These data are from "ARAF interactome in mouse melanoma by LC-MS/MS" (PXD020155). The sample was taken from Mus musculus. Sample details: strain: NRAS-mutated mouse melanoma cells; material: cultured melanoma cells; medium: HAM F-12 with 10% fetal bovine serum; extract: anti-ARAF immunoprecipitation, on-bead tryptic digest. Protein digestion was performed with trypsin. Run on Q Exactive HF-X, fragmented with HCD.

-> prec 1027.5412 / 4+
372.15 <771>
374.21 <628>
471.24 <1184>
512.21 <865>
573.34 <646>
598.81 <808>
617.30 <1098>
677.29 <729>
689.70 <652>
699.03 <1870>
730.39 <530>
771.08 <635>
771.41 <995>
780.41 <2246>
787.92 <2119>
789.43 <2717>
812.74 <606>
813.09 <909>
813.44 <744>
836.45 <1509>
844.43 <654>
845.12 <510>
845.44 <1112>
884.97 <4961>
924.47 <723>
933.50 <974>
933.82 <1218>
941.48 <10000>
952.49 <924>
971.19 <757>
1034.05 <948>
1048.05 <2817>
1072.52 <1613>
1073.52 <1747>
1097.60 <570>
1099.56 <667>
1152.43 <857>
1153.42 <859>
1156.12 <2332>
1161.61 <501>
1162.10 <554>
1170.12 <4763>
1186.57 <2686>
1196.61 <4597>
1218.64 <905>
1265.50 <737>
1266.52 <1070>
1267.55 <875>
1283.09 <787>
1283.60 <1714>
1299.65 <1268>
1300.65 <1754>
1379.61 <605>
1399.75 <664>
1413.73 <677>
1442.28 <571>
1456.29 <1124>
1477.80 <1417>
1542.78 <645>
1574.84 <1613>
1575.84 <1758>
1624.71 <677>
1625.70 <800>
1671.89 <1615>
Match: MRQSILEGLSFSRQNHPLPFPPPPALPFYPASVYPR [90%]
Modifications: none | Calculated mass: 4106.1353 Da | Intensity explained: 49% | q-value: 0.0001 | Observed mass: 4106.136 Da
Matched peaks: int. PPPPAL = 573.34, y10++ = 598.81, b18+++ = 699.03, y13-H2O++ = 730.39, y7-H2O = 771.41, b20+++ = 780.41, y14++ = 787.92, y7 = 789.43, y15++ = 836.45, b22+++ = 845.12, y16++ = 884.97, b25+++ = 933.50, y8 = 952.49, b26+++ = 971.19, b18++ = 1048.05, b10-H2O = 1097.60, y9 = 1099.56, b20-NH3++ = 1161.61, b20++ = 1170.12, y10 = 1196.61, b21++ = 1218.64, b25++ = 1399.75, b26++ = 1456.29, y13 = 1477.80, y14 = 1574.84, y14 13C = 1575.84, y15 = 1671.89